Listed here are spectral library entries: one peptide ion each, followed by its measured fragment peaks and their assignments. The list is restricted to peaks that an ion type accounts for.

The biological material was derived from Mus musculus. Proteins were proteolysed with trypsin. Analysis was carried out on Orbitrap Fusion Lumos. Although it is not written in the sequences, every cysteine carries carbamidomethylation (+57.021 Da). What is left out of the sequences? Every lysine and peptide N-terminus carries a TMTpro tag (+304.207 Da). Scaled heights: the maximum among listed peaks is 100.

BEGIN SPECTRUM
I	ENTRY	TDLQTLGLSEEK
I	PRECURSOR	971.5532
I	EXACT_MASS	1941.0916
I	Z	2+
|| ProductMz || Rel. Int. || Ion ||
|| 305.215 || 86 || intact tag ||
|| 451.321 || 59 || y1+ ||
|| 521.294 || 100 || b2+ ||
|| 580.364 || 27 || y2+ ||
|| 634.376 || 47 || b3+ ||
|| 709.395 || 23 || y3+ ||
|| 762.437 || 54 || b4+ ||
|| 796.431 || 30 || y4+ ||
|| 863.488 || 40 || b5+ ||
|| 966.554 || 38 || y6+ ||
|| 1033.581 || 37 || b7+ ||
|| 1146.647 || 20 || b8+ ||
END SPECTRUM
Confidence: confident, 99%

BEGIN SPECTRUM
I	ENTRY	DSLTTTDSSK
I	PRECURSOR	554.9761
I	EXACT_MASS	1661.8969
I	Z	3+
|| ProductMz || Rel. Int. || Ion ||
|| 187.145 || 51 || internal-LT-CO ||
|| 215.139 || 18 || internal-LT ||
|| 305.216 || 20 || intact tag ||
|| 420.248 || 16 || b1+ ||
|| 451.321 || 100 || y1+ ||
|| 507.273 || 72 || b2+ ||
|| 538.356 || 33 || y2+ ||
|| 620.363 || 56 || b3+ ||
|| 625.393 || 25 || y3+ ||
|| 703.399 || 36 || b4-H2O+ ||
|| 721.411 || 36 || b4+ ||
|| 804.438 || 15 || b5-H2O+ ||
END SPECTRUM
Confidence: confident, 99%

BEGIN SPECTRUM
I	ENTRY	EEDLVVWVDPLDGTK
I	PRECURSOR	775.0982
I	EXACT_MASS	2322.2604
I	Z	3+
|| ProductMz || Rel. Int. || Ion ||
|| 102.055 || 16 || immonium E ||
|| 159.093 || 100 || immonium W ||
|| 305.216 || 21 || intact tag ||
|| 451.321 || 43 || y1+ ||
|| 467.781 || 20 || y6++ ||
|| 609.392 || 49 || y3+ ||
|| 678.327 || 85 || b3+ ||
|| 724.415 || 35 || y4+ ||
|| 791.407 || 96 || b4+ ||
|| 890.480 || 92 || b5+ ||
|| 989.549 || 83 || b6+ ||
END SPECTRUM
Confidence: confident, 99%

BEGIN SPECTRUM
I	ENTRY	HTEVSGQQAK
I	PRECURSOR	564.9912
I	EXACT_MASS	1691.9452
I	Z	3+
|| ProductMz || Rel. Int. || Ion ||
|| 101.071 || 33 || immonium Q ||
|| 102.055 || 9 || immonium E ||
|| 110.072 || 9 || immonium H ||
|| 117.067 || 5 || internal-SG-CO ||
|| 145.061 || 10 || internal-SG ||
|| 186.088 || 12 || internal-GQ ||
|| 187.108 || 7 || internal-VS ||
|| 203.104 || 4 || internal-TE-CO ||
|| 221.641 || 36 || b1++ ||
|| 226.165 || 4 || y1++ ||
|| 231.099 || 8 || internal-TE ||
|| 257.126 || 3 || internal-QQ ||
|| 263.160 || 49 || b2-H2O++ ||
|| 272.166 || 42 || b2++ ||
|| 273.121 || 8 || internal-SGQ ||
|| 305.216 || 27 || intact tag ||
|| 327.682 || 50 || b3-H2O++ ||
|| 330.167 || 3 || internal-TEV ||
|| 336.687 || 100 || b3++ ||
|| 341.205 || 3 || y7+++ ||
|| 377.216 || 12 || b4-H2O++ ||
|| 386.221 || 21 || b4++ ||
|| 414.281 || 22 || a1+ ||
|| 420.733 || 17 || b5-H2O++ ||
|| 429.737 || 12 || b5++ ||
|| 442.276 || 67 || b1+ ||
|| 449.243 || 9 || b6-H2O++ ||
|| 451.322 || 98 || y1+ ||
|| 458.250 || 8 || b6++ ||
|| 515.332 || 4 || a2+ ||
|| 522.281 || 5 || b7++ ||
|| 522.360 || 97 || y2+ ||
|| 525.311 || 9 || b2-H2O+ ||
|| 543.324 || 24 || b2+ ||
|| 632.409 || 8 || y3-H2O+ ||
|| 633.393 || 28 || y3-NH3+ ||
|| 644.373 || 16 || a3+ ||
|| 650.419 || 31 || y3+ ||
|| 654.356 || 14 || b3-H2O+ ||
|| 672.367 || 77 || b3+ ||
|| 743.442 || 15 || a4+ ||
|| 753.426 || 3 || b4-H2O+ ||
|| 761.459 || 7 || y4-NH3+ ||
|| 771.436 || 25 || b4+ ||
|| 818.474 || 5 || y5-NH3+ ||
|| 835.498 || 8 || y5+ ||
|| 840.455 || 9 || b5-H2O+ ||
|| 858.465 || 9 || b5+ ||
|| 897.482 || 6 || b6-H2O+ ||
|| 905.514 || 6 || y6-NH3+ ||
|| 915.489 || 13 || b6+ ||
|| 922.535 || 7 || y6+ ||
|| 1043.550 || 7 || b7+ ||
END SPECTRUM
Confidence: confident, 99%

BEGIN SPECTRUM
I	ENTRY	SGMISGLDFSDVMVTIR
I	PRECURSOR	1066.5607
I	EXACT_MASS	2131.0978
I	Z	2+
|| ProductMz || Rel. Int. || Ion ||
|| 112.088 || 5 || immonium R-NH3 ||
|| 120.082 || 15 || immonium F ||
|| 175.120 || 32 || y1+ ||
|| 288.206 || 7 || y2+ ||
|| 305.218 || 8 || intact tag ||
|| 364.259 || 8 || a1+ ||
|| 372.229 || 7 || y3-NH3+ ||
|| 373.173 || 6 || internal-SGLD ||
|| 389.253 || 9 || y3+ ||
|| 392.248 || 14 || b1+ ||
|| 449.271 || 15 || b2+ ||
|| 465.167 || 8 || internal-DFSD ||
|| 552.316 || 18 || a3+ ||
|| 580.315 || 38 || b3+ ||
|| 619.365 || 12 || y5+ ||
|| 693.394 || 28 || b4+ ||
|| 718.431 || 100 || y6+ ||
|| 780.434 || 10 || b5+ ||
|| 833.461 || 8 || y7+ ||
|| 837.448 || 17 || b6+ ||
|| 950.532 || 16 || b7+ ||
|| 1049.570 || 6 || y9-H2O+ ||
|| 1182.589 || 10 || y10+ ||
|| 1352.701 || 11 || y12+ ||
|| 1439.723 || 23 || y13+ ||
|| 1552.820 || 13 || y14+ ||
END SPECTRUM
Confidence: confident, 99%